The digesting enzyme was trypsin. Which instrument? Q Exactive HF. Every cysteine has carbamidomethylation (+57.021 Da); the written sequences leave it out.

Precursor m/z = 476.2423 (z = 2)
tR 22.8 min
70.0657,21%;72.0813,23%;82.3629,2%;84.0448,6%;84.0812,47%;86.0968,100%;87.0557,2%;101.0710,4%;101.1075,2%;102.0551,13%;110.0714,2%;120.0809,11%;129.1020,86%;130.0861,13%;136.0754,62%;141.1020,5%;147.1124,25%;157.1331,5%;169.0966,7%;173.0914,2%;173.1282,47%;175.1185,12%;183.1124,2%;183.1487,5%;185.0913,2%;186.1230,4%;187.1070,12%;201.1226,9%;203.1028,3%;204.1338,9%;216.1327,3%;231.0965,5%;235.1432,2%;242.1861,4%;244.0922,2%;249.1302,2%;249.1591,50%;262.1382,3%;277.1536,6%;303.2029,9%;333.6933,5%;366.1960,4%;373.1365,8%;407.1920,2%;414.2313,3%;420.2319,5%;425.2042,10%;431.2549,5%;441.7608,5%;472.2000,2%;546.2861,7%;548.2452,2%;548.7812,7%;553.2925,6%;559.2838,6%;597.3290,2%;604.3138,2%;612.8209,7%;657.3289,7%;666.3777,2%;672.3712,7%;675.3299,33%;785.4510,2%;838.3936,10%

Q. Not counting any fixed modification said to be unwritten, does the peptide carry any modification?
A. No, none.

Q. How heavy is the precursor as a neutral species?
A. 950.470 Da, calculated as (m/z − 1.00728) × 2.

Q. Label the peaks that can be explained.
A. y1 +K = 147.1124; y2 +G = 204.1338; y3 +V = 303.2029; y4 +Q = 431.2549; y4^2 = 216.1327; y5 +D = 546.2861; y6 +E = 675.3299; y7 +Y = 838.3936; b2 +LY = 277.1536; y1-H2O = 129.1020; y1-NH3 = 130.0861; y2-H2O = 186.1230; y2-NH3 = 187.1070; y4-NH3 = 414.2313; a2 = 249.1591; int(DQ) = 244.0922; int(EDQ) = 373.1365; int(EDQV) = 472.2000; V immonium = 72.0813; E-H2O immonium = 84.0448; K-NH3 immonium = 84.0812; L/I immonium = 86.0968; Q immonium = 101.0710; K immonium = 101.1075; E immonium = 102.0551; Y immonium = 136.0754

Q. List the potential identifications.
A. LYEDQVGK - 0.99

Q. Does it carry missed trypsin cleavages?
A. The peptide contains none.

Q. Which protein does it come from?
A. ER membrane protein complex subunit 1 (A0A7M7T7T1), residues 41 to 48 (other genes whose proteins hold it: 3).